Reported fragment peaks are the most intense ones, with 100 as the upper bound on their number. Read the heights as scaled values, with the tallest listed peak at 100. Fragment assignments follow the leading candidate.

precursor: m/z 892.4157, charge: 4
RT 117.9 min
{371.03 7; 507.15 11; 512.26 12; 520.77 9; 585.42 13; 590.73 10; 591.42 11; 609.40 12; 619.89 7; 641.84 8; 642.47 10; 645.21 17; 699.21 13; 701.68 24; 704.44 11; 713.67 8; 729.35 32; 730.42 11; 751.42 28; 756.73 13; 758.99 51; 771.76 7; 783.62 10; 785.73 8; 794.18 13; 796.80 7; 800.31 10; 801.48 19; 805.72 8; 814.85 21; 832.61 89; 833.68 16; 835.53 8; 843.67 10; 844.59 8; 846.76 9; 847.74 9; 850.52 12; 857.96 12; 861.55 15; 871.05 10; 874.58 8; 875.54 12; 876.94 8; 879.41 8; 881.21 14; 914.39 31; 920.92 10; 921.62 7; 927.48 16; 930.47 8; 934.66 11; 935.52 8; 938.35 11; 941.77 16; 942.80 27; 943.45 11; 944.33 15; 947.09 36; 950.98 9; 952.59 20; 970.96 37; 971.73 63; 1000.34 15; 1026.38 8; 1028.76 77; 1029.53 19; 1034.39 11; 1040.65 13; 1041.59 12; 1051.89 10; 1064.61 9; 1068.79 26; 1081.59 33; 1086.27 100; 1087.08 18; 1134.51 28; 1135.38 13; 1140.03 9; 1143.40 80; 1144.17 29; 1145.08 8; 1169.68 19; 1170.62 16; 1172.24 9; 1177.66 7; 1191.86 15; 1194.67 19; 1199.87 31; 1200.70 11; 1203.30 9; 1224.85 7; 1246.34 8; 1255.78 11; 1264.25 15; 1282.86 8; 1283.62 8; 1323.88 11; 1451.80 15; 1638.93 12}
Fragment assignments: 609.40 -> y10++, 758.99 -> y13++, 832.61 -> y14++, 942.80 -> y16++, 970.96 -> y17++, 1028.76 -> y18++, 1086.27 -> y19++, 1143.40 -> y20++, 1199.87 -> y21++, 800.31 -> y21+++, 1264.25 -> y22++, 947.09 -> y25+++, 729.35 -> b6, 927.48 -> b8, 1040.65 -> b9, 520.77 -> b9++, 1169.68 -> b10, 585.42 -> b10++, 871.05 -> b16++, 952.59 -> b17++, 1026.38 -> b18++, 1140.03 -> b20++, 914.39 -> y15++ or y24+++, 730.42 -> b6 iso1, 1170.62 -> b10 iso1
Shortlist: {"[Carbamidomethyl]-LDEKGEPTLELNDDGGYFDLAPTDLGENC[Carbamidomethyl]RR": "30%", "LDEK[Carbamidomethyl]GEPTLELNDDGGYFDLAPTDLGENC[Carbamidomethyl]RR": "15%", "LDEKGE[Carbamidomethyl]PTLELNDDGGYFDLAPTDLGENC[Carbamidomethyl]RR": "10%", "LDE[Carbamidomethyl]KGEPTLELNDDGGYFDLAPTDLGENC[Carbamidomethyl]RR": "10%", "other": "35%"}
Positional isomers that this scan does not fully resolve.

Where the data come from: This sample is of Staphylococcus aureus subsp. aureus str. Newman origin. Enzymatic digestion was performed using trypsin. Spectra were acquired by CID fragmentation. Fragment masses are of low resolution, good to about 0.5 m/z.